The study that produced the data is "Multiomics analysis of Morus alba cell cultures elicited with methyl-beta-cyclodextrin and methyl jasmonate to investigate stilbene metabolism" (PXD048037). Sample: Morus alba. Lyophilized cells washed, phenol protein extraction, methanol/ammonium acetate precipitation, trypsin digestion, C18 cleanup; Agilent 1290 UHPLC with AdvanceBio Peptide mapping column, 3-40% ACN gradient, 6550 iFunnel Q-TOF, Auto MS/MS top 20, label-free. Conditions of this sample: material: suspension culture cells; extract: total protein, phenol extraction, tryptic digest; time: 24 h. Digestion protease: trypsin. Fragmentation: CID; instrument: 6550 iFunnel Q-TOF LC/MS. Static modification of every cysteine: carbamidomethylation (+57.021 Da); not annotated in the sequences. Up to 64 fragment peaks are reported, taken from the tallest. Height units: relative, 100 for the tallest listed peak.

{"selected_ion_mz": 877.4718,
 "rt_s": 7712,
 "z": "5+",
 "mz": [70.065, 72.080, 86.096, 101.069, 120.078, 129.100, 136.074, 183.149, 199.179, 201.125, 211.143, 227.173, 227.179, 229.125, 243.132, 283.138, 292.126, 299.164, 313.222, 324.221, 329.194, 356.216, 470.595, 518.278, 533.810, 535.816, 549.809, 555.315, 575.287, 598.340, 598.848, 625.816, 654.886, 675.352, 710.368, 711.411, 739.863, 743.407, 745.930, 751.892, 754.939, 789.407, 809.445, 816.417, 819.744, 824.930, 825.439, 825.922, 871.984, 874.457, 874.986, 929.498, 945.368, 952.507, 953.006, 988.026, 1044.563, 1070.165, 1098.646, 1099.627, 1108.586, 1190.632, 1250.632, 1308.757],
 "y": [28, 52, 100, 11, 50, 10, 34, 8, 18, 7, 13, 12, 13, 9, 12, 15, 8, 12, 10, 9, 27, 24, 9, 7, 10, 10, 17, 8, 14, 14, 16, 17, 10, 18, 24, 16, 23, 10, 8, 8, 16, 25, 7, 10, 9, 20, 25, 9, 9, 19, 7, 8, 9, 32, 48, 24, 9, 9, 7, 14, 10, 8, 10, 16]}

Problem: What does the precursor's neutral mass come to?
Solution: 4382.323 Da, which is the difference m/z − 1.00728 multiplied by 5.

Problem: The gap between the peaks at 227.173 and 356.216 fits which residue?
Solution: The separation is 129.043, consistent with glutamate (E) at residue mass 129.043.

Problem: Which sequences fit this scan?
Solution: LLEPIKEQFPIISYADFYQLAGVVAVEVTGGPEVPFHPGR [high, 99%]

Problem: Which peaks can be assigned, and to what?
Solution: 70.065 (P immonium), 72.080 (V immonium), 86.096 (L/I immonium), 120.078 (F immonium), 136.074 (Y immonium), 183.149 (PI-CO internal), 199.179 (a(2)), 201.125 (IS internal), 211.143 (PI internal), 227.173 (b(2)), 243.132 (LE internal), 292.126 (YQ internal), 329.194 (y(3)), 356.216 (b(3)), 518.278 (y(9)²⁺), 549.809 (b(9)²⁺), 575.287 (y(11)²⁺), 598.340 (b(10)²⁺), 625.816 (y(12)²⁺), 654.886 (b(11)²⁺), 675.352 (y(13)²⁺), 710.368 (y(6)), 711.411 (b(12)²⁺), 739.863 (y(14)²⁺), 743.407 (PIKEQF internal), 745.930 (b(13)-H2O²⁺), 754.939 (b(13)²⁺), 789.407 (y(15)²⁺), 809.445 (y(7)), 816.417 (y(16)-NH3²⁺), 824.930 (y(16)²⁺), 825.439 (y(16)²⁺ 13C), 871.984 (b(15)²⁺), 874.457 (y(17)²⁺), 929.498 (b(16)²⁺), 952.507 (y(19)²⁺), 953.006 (y(19)²⁺ 13C), 988.026 (y(20)²⁺), 1044.563 (y(21)²⁺), 1108.586 (y(22)²⁺), 1250.632 (y(12)), 1308.757 (b(11))

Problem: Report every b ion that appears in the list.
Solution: b2, b3, b9, b10, b11, b12, b13, b15 and b16.

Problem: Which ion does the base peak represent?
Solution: The signal at m/z 86.096 corresponds to L/I immonium, namely the immonium ion of leucine or isoleucine.

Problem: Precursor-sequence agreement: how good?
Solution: The theoretical m/z is 877.4671, which gives an error of +5.4 ppm.